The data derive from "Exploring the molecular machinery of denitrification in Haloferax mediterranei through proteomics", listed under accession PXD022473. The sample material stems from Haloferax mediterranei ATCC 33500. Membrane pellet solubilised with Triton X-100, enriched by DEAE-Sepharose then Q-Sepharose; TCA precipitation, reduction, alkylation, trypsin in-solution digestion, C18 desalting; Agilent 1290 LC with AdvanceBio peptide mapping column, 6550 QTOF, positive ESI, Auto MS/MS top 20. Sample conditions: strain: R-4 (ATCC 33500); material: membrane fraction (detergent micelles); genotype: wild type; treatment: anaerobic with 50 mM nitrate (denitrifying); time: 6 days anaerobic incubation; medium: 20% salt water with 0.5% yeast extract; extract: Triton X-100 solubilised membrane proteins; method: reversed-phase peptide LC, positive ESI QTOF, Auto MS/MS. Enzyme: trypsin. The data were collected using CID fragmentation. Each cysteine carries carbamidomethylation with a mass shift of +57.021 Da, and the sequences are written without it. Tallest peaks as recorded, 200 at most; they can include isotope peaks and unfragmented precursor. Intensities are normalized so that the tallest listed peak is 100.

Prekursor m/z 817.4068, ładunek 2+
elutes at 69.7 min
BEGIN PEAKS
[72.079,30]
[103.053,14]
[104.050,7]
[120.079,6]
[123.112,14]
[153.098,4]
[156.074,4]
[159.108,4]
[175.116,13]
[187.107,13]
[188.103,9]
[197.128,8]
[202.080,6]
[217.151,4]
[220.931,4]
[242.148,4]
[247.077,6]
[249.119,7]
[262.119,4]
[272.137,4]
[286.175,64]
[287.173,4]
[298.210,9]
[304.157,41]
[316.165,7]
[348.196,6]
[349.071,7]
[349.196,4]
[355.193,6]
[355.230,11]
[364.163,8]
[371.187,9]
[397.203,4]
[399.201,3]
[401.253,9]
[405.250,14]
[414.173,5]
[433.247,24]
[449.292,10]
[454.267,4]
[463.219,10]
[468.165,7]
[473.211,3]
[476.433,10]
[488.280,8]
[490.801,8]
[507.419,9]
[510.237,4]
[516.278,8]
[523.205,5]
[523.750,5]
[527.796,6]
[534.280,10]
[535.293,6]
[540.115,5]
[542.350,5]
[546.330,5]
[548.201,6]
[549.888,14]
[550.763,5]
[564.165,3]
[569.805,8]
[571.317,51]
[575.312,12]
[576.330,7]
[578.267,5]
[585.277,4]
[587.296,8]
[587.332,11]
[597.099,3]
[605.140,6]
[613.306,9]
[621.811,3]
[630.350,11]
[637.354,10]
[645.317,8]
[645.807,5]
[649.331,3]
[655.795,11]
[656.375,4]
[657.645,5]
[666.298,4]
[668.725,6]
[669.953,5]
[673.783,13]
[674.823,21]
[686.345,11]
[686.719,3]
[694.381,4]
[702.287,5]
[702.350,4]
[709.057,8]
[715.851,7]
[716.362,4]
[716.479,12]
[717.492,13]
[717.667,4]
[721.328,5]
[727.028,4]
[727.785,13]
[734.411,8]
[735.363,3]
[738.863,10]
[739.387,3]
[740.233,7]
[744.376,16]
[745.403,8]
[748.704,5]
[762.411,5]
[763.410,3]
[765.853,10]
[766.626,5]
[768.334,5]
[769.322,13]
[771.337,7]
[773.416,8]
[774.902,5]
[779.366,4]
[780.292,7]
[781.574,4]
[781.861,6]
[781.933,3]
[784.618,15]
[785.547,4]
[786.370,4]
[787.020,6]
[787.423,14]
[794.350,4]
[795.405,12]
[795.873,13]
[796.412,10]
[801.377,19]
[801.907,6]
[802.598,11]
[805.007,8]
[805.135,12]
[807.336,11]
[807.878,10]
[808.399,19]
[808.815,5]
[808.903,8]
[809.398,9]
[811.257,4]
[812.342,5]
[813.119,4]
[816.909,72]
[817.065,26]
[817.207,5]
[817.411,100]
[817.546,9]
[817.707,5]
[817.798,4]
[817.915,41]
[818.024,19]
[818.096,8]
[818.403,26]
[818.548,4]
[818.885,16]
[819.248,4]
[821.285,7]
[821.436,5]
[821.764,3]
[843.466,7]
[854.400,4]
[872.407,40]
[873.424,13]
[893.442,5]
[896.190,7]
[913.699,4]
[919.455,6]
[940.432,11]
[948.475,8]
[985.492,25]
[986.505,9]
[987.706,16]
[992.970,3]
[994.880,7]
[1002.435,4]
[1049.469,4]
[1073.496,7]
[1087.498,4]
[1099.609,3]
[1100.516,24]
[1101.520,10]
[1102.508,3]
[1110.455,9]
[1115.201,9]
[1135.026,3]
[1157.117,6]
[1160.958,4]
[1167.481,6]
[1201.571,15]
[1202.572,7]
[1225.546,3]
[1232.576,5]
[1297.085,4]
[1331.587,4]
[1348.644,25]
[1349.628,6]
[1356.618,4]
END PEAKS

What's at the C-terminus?
R (arginine).

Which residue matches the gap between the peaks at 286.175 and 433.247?
The spacing of 147.072 matches phenylalanine (F), whose residue mass is 147.068.

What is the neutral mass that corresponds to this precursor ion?
The m/z less the proton mass (1.00728), all multiplied by 2, is 1632.799 Da.

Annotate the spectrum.
72.079	immonium V
120.079	immonium F
175.116	y1
187.107	b2
286.175	b3
304.157	y2
405.250	a4
433.247	b4
463.219	internal VFTN[+0.9840]
516.278	b5-H2O
550.763	y10++
571.317	y5
666.298	y12-NH3++
674.823	y12++
686.345	y6
715.851	y13-NH3++
734.411	a7
762.411	b7
763.410	b7 13C
801.377	y7
808.399	p-H2O++
808.903	p-H2O++ 13C
809.398	p-H2O++ 13C2
854.400	y8-H2O
872.407	y8
948.475	b9
985.492	y9
1100.516	y10
1101.520	y10 13C
1201.571	y11
1202.572	y11 13C
1331.587	y12-NH3
1348.644	y12

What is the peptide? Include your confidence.
SVVFTN[+0.9840]LADDPAVER, probability 99%

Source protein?
A-type ATP synthase subunit B (atpB, I3R1D2), residues 210 to 224.

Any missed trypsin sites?
None.

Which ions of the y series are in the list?
y1, y2, y5, y6, y7, y8, y9, y10, y11 and y12.